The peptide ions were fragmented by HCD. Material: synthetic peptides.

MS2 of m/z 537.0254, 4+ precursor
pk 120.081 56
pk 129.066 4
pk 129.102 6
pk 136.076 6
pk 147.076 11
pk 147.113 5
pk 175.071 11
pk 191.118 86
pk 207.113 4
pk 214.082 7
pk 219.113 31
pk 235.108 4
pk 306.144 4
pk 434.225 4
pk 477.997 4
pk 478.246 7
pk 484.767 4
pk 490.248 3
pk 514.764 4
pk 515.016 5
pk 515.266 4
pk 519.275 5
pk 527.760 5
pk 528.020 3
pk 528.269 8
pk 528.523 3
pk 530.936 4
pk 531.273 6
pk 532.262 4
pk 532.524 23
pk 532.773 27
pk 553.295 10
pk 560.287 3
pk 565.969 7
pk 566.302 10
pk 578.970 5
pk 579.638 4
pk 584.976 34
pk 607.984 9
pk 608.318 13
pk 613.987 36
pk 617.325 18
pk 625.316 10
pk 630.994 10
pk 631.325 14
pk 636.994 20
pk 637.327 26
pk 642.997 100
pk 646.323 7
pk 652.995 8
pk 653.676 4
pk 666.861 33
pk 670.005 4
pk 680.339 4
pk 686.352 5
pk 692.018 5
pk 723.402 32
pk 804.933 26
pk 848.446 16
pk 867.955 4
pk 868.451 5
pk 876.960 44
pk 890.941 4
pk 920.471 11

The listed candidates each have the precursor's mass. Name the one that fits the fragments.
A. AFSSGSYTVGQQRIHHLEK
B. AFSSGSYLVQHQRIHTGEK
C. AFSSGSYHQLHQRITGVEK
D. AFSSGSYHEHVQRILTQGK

B fits best.

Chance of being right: 99%
Annotation: 120.081 is imm(F); 129.102 is y1-H2O; 136.076 is imm(Y); 147.076 is int(SS-CO); 147.113 is y1; 175.071 is int(SS); 191.118 is a2; 207.113 is int(FS-CO); 219.113 is b2; 235.108 is int(FS); 306.144 is b3; 434.225 is y4; 484.767 is y8²⁺; 532.524 is p-H2O⁴⁺; 532.773 is p-NH3⁴⁺; 553.295 is y9²⁺; 565.969 is y14³⁺; 566.302 is y14³⁺ iso1; 584.976 is y15³⁺; 608.318 is y10-H2O²⁺; 613.987 is y16³⁺; 617.325 is y10²⁺; 642.997 is y17³⁺; 666.861 is y11²⁺; 692.018 is y18³⁺; 723.402 is y12²⁺; 804.933 is y13²⁺; 848.446 is y14²⁺; 867.955 is y15-H2O²⁺; 868.451 is y15-NH3²⁺; 876.960 is y15²⁺; 920.471 is y16²⁺